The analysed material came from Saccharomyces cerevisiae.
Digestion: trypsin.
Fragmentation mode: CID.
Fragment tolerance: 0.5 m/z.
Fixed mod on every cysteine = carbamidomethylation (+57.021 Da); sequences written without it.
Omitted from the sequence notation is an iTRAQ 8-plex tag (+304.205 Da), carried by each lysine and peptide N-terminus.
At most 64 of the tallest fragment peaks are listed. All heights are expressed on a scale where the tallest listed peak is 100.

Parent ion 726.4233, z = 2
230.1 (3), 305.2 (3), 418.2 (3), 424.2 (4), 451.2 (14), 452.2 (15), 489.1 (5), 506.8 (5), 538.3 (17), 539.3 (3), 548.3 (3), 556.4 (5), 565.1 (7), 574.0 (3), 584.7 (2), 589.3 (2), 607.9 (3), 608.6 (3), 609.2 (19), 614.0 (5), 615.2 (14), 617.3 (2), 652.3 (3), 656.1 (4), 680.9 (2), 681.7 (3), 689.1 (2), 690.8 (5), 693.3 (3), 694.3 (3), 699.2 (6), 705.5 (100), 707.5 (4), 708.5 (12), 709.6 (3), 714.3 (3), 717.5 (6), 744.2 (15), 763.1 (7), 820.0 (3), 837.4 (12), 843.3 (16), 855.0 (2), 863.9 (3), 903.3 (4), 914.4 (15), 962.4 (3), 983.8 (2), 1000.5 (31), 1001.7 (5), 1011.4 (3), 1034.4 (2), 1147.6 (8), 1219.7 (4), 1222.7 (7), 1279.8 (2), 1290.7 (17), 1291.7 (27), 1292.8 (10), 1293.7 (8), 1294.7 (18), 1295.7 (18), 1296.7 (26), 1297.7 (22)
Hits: {"FYEVASK": 0.99}
Modified residues: only the fixed ones
Molecular formula: C54[13C]14H106N14[15N]2O18
Intensity explained: 33%
Cleavages seen: 6 of 6
Neutral mass: 1450.832 Da
Fragment annotation:
ion	m/z
a1	424.2
y1	451.2
b1	452.2
y2	538.3
y2 13C	539.3
y3	609.2
b2	615.2
y4	708.5
y4 13C	709.6
parent-H2O^2	717.5
b3	744.2
y5	837.4
b4	843.3
b5	914.4
y6	1000.5